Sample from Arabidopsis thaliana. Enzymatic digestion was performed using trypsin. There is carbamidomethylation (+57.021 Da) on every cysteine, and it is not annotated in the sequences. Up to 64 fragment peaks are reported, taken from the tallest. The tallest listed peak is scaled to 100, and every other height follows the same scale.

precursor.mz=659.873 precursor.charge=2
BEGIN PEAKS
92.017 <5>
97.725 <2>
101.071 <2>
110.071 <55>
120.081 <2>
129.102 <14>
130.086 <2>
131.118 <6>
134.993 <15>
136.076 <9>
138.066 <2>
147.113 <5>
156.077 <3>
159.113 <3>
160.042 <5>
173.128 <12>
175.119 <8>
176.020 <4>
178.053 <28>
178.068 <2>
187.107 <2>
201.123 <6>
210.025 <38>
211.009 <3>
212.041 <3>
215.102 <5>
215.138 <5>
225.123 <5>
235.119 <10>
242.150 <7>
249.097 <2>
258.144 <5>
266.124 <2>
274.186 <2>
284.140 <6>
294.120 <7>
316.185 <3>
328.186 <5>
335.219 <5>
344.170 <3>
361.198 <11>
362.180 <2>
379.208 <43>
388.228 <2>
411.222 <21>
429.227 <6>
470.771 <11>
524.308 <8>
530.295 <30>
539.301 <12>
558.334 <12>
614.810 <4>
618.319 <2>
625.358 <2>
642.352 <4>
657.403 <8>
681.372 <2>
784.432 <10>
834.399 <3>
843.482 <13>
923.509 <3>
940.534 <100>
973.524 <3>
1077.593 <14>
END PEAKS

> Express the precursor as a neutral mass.
Computed: 1317.731 Da. Method: (m/z − 1.00728) × 2.

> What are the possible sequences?
* LQHPWVGIVNR (prob. 0.99)

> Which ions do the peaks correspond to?
mz,ion
101.071,immonium Q
110.071,immonium H
175.119,y1
225.123,b2-17
235.119,internal-HP
242.150,b2
266.124,internal-QH
284.140,internal-PW
361.198,b3-18
362.180,b3-17
379.208,b3
388.228,y3
470.771,y8^2
539.301,y9^2
558.334,y5
657.403,y6
843.482,y7
923.509,y8-17
940.534,y8
1077.593,y9

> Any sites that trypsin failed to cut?
It has none.

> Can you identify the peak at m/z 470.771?
The identity of the m/z 470.771 peak is y8^2: the last 8 residues (PWVGIVNR), charge 2+.

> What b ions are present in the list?
b2 and b3.

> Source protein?
Phragmoplastin DRP1C (DRP1C, Q8LF21), residues 234 to 244 (not unique: other genes encoding it, 3).